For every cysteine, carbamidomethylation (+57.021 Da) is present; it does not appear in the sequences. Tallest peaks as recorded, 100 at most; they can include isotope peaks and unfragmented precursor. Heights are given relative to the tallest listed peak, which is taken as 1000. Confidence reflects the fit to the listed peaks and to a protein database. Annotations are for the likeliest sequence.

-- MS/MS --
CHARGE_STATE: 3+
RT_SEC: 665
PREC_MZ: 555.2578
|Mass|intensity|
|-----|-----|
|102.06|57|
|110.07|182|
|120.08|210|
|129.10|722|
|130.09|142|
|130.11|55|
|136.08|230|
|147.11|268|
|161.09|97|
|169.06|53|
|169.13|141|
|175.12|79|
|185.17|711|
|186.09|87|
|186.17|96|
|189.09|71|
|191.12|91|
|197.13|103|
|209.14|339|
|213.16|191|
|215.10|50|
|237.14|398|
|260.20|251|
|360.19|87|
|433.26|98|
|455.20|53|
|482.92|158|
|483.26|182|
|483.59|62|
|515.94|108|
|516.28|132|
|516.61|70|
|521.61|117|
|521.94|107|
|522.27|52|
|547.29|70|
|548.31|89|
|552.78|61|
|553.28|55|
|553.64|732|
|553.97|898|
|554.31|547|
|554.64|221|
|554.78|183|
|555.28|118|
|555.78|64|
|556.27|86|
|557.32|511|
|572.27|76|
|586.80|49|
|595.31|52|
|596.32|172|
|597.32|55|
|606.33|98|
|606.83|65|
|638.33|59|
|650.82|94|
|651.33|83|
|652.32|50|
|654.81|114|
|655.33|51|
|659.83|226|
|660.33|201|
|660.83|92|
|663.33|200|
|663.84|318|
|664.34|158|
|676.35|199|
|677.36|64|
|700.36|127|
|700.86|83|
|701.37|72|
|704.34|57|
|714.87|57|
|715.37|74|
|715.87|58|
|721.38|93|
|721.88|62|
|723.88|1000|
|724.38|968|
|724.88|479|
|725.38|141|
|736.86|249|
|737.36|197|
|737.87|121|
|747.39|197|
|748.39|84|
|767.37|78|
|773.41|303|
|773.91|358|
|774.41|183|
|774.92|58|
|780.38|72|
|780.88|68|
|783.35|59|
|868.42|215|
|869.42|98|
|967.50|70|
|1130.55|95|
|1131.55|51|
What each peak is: 147.11 is y1 +K, 215.10 is b2 +VD, 129.10 is y1-H2O, 130.09 is y1-NH3, 102.06 is imm. E, 130.11 is y1-H2O 13C
Putative peptide: VDNSALNGEAEECKK, 90%
Calculated mass: 1662.7519 Da; Bond coverage: 2 of 14; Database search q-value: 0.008; Observed mass: 1662.752 Da; Order taken from the database: V1-D2, N3-K14

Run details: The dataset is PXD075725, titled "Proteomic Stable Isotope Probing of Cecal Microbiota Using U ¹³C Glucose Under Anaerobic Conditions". Peptides were produced with trypsin as the protease. Instrument: Orbitrap Fusion Lumos; fragmentation: HCD.